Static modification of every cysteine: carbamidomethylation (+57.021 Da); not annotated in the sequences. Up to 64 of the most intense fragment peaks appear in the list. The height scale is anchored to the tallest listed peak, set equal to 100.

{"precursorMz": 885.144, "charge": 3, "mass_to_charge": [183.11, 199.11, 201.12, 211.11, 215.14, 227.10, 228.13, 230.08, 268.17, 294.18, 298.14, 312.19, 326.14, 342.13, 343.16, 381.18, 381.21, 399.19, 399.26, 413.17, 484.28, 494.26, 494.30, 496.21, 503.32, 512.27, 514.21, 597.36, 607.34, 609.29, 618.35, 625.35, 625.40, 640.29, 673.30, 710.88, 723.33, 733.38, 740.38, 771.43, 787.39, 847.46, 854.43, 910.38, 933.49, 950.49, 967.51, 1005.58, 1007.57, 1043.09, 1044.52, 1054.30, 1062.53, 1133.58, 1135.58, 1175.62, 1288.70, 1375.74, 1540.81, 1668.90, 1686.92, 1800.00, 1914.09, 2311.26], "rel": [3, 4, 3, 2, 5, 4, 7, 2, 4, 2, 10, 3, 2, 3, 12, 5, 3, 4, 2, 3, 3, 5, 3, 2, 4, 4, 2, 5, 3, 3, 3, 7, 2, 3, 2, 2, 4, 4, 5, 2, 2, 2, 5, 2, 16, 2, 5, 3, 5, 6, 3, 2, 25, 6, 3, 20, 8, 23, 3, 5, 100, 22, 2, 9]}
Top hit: INDPEATLLPTLSLLESLDDEKVK
Match probability: 0.99
Molecular formula: C117H197N27O42
Calculated monoisotopic mass: 2652.4109 Da
Share of listed intensity explained: 82%
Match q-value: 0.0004
Protein match: Protein SSD1 (SSD1, P24276)
Species: Saccharomyces cerevisiae
Measured neutral mass: 2652.410 Da
Labelled peaks:
183.11	int(LS-H2O)
199.11	int(PT)
201.12	int(LS)
211.11	b2-NH3
215.14	int(TL)
227.10	int(PE)
228.13	b2
230.08	int(ND)
294.18	int(LPT-H2O)
298.14	int(PEA)
312.19	int(LPT)
326.14	b3-NH3
342.13	int(DPE)
343.16	b3
399.19	int(PEAT)
399.26	int(ATLL)
413.17	int(DPEA)
503.32	y4
512.27	int(PEATL)
618.35	y5
625.35	int(PEATLL)
640.29	b6
723.33	b7-H2O
733.38	y6
854.43	b8
933.49	y8
950.49	b9-NH3
967.51	b9
1007.57	y18²⁺
1043.09	y19²⁺
1044.52	y9-H2O
1062.53	y9
1175.62	y10
1288.70	y11
1375.74	y12
1668.90	y15-H2O
1686.92	y15
1800.00	y16
2311.26	y21

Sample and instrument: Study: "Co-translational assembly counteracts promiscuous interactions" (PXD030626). Sample source (organism): Saccharomyces cerevisiae. Sample conditions: material: affinity pull-down eluate. Proteolytic enzyme: trypsin. Note that the instrument was Orbitrap Fusion Lumos. The peak lists were processed by MaxQuant, which moves fragments of known charge to their 1+ m/z.